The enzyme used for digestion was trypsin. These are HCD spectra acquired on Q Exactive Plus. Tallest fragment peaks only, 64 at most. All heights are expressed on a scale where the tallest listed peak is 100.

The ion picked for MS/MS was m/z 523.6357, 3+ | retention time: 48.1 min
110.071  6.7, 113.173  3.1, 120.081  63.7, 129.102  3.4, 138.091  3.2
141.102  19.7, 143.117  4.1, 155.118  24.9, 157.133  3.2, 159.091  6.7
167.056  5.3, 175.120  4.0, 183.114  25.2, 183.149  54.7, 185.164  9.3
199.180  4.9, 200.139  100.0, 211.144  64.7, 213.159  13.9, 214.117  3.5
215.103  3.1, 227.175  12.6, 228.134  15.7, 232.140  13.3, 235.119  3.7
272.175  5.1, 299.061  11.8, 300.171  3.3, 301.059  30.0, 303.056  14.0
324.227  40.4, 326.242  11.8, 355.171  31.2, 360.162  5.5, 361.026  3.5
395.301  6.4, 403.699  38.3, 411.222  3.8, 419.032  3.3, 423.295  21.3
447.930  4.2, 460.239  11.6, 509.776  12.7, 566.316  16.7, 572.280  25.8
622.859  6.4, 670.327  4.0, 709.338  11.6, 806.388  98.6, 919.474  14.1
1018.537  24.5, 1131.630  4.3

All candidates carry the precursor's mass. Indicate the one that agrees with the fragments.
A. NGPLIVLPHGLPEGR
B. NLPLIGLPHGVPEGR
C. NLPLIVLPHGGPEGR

C.

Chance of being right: 99%
Peak assignments: {"110.071": "immonium H", "175.120": "y1", "183.149": "LP-CO internal", "185.164": "IV-CO internal", "199.180": "LI-CO internal", "200.139": "a2", "211.144": "LP internal", "213.159": "IV internal", "227.175": "LI internal", "228.134": "b2", "232.140": "y2", "235.119": "PH internal", "324.227": "LPL internal", "326.242": "LIV internal", "355.171": "y7(2+)", "403.699": "y8(2+)", "423.295": "PLIV internal", "460.239": "y9(2+)", "509.776": "y10(2+)", "566.316": "y11(2+)", "572.280": "y6", "622.859": "y12(2+)", "709.338": "y7", "806.388": "y8", "919.474": "y9", "1018.537": "y10", "1131.630": "y11"}